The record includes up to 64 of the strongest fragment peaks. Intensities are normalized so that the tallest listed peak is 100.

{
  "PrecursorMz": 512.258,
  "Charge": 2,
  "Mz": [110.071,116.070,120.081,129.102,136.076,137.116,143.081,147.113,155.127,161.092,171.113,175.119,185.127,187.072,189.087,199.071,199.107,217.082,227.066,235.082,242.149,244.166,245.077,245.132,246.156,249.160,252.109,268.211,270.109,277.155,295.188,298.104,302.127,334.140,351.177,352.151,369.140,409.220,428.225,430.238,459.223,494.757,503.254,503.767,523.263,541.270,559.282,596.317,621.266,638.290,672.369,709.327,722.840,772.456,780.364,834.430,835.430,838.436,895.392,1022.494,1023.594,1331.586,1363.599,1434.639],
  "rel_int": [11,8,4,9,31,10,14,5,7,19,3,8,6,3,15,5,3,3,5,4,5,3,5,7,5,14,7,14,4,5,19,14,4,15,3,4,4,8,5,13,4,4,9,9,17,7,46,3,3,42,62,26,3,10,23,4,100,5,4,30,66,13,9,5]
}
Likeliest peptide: STYIESSTK[Label:13C(6)15N(2)]
Certainty: 0.99
Next best: none
PTMs: a heavy SILAC label on K9
Elemental formula: C37[13C]6H70N8[15N]2O18
Calculated mass: 1022.5012 Da
Share of listed intensity explained: 44%
Backbone bonds with an ion: 5 of 8
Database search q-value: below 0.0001
Species: Homo sapiens
Ion assignments: 835.430 [y7+]; 672.369 [y6+]; 559.282 [y5+]; 136.076 [imm(Y)]; 161.092 [a2+]; 334.140 [b3-H2O+]; 189.087 [b2+]; 249.160 [int(YI-CO)]; 430.238 [y4+]; 137.116 [y1-H2O+]; 503.254 [precursor-H2O++]; 541.270 [y5-H2O+]; 155.127 [y1+]; 277.155 [int(YI)]; 199.071 [int(ES-H2O)]; 352.151 [b3+]; 217.082 [int(ES)]

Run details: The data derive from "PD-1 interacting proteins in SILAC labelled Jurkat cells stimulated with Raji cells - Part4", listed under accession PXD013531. Derived from Homo sapiens. Jurkat-PD-1-OST cells mixed with SILAC heavy (Lys8/Arg10) Raji cells plus SEE, lysed in n-dodecyl-β-maltoside, Strep-Tactin affinity purification, trypsin digestion; Orbitrap Fusion Lumos HCD data-dependent acquisition. The sample was digested using trypsin. Instrument of acquisition: Orbitrap Fusion Lumos. Fragment m/z values are singly charged equivalents where a charge could be assigned, and as recorded otherwise.